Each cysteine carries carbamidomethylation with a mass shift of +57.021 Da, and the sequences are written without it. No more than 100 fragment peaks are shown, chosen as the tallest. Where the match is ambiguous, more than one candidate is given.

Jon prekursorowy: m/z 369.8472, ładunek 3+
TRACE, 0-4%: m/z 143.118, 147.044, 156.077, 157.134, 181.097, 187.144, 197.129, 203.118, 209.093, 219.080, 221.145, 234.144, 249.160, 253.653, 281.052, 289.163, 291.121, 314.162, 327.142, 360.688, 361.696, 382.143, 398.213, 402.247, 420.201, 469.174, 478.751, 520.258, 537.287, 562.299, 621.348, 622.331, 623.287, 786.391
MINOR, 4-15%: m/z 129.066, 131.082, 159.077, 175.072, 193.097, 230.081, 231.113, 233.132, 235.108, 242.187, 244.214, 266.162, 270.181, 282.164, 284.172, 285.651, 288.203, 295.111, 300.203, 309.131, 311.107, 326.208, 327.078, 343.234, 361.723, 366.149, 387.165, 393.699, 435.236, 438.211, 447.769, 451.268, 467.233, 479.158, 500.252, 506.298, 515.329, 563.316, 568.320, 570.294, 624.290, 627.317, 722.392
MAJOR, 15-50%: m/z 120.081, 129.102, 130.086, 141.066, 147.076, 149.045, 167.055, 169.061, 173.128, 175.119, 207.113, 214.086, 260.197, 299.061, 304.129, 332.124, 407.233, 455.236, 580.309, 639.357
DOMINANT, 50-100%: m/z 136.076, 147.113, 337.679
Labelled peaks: {"147.113": "y1 +K", "284.172": "y2 +H", "398.213": "y3 +N", "455.236": "y4 +G", "568.320": "y5 +I", "639.357": "y6 +A", "786.391": "y7 +M[+15.9949]", "393.699": "y7++", "467.233": "y8++ +F", "175.072": "b2 +SS", "469.174": "b4 +FM[+15.9949]", "129.102": "y1-H2O", "130.086": "y1-NH3", "266.162": "y2-H2O", "438.211": "y4-NH3", "622.331": "y6-NH3", "722.392": "y7-CH4SO", "435.236": "y8-CH4SO++", "304.129": "b3-H2O", "147.076": "a2", "309.131": "internal GNH", "366.149": "internal FM[+15.9949]A", "382.143": "internal SFM[+15.9949]", "120.081": "imm(F)"}
Ranked matches:
1) SSFM[+15.9949]AIGNHK (confidence 0.99)
Modified residues: oxidation on M4; Monoisotopic mass: 1106.5179 Da; Error: +1.7 ppm; Backbone bonds with an ion: 8 of 9; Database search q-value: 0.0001; Protein match: small monomeric GTPase (EHI_198330, C4MA96); Order taken from the database: none

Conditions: Taxon: Entamoeba histolytica HM-1:IMSS. Sample details: strain: HM-1:IMSS; material: trophozoites; genotype: empty vector (pEhEx-HA mock); treatment: DSP crosslinking; medium: BIS medium; extract: anti-HA co-immunoprecipitation eluate. Digestion was done with trypsin. Data acquired on Orbitrap Fusion Lumos.